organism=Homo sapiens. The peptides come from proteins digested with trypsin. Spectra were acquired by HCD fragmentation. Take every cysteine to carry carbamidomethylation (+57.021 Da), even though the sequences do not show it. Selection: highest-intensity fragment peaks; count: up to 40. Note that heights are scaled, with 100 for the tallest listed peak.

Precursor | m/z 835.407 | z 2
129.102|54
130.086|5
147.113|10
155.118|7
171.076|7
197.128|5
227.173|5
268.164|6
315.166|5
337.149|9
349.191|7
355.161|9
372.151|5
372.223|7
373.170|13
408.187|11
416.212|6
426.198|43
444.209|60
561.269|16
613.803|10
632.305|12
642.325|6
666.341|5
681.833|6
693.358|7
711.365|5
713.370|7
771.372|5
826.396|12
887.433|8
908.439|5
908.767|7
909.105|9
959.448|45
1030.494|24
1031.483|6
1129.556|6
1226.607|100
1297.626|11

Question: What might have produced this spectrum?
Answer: EDKAPVAPTEAPDMAK, very strong, 99%

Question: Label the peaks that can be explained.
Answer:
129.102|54 y1-H2O
130.086|5 y1-NH3
147.113|10 y1
155.118|7 unknown
171.076|7 unknown
197.128|5 PV internal
227.173|5 unknown
268.164|6 APV internal
315.166|5 DKA internal
337.149|9 unknown
349.191|7 y3
355.161|9 b3-H2O
372.151|5 unknown
372.223|7 unknown
373.170|13 b3
408.187|11 unknown
416.212|6 a4
426.198|43 b4-H2O
444.209|60 b4
561.269|16 y5
613.803|10 y12^2
632.305|12 y6
642.325|6 unknown
666.341|5 unknown
681.833|6 unknown
693.358|7 b7-H2O
711.365|5 b7
713.370|7 y14^2
771.372|5 unknown
826.396|12 precursor-H2O^2
887.433|8 unknown
908.439|5 unknown
908.767|7 unknown
909.105|9 unknown
959.448|45 y9
1030.494|24 y10
1031.483|6 unknown
1129.556|6 y11
1226.607|100 y12
1297.626|11 y13

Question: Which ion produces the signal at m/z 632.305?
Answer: Ion: y6. m/z: 632.305. Corresponds to the last 6 residues (APDMAK), charge 1+.

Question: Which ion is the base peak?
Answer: m/z 1226.607 is due to y12, that is, the last 12 residues (PVAPTEAPDMAK), charge 1+.

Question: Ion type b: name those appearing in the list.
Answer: b3, b4 and b7.